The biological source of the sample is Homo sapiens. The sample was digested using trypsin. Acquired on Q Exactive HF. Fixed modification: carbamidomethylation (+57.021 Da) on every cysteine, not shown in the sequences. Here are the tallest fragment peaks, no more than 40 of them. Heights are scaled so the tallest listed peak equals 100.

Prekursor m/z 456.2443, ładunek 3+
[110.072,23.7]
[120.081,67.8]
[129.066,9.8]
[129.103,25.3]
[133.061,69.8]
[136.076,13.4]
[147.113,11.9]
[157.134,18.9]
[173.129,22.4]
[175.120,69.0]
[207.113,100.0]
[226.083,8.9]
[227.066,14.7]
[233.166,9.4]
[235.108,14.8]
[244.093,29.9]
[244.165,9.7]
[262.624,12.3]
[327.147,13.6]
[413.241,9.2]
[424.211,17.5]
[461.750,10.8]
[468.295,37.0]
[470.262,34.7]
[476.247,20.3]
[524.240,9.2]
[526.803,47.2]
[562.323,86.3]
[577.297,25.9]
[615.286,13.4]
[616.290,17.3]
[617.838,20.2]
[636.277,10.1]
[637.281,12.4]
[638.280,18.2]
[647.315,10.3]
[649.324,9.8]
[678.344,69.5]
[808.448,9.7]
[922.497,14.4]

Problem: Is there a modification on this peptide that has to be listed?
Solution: No modifications to list.

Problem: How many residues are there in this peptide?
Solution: The peptide has 12 residues.

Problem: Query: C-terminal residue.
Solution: Arginine, written R.

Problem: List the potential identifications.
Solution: DQALNNSRPPVR
Estimated confidence: 99%

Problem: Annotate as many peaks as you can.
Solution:
mz,ion
175.120,y1+
226.083,b2-H2O+
227.066,b2-NH3+
244.093,b2+
413.241,y7++
461.750,y8-NH3++
468.295,y4+
470.262,y8++
526.803,y9++
562.323,y10++
617.838,y11-NH3++
808.448,y7-NH3+
922.497,y8-NH3+

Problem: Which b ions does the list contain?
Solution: b2.

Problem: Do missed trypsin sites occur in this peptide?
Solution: No missed cleavages.

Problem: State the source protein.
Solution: Isoform 3 of Dystonin (DST, Q03001-3), residues 1987 to 1998.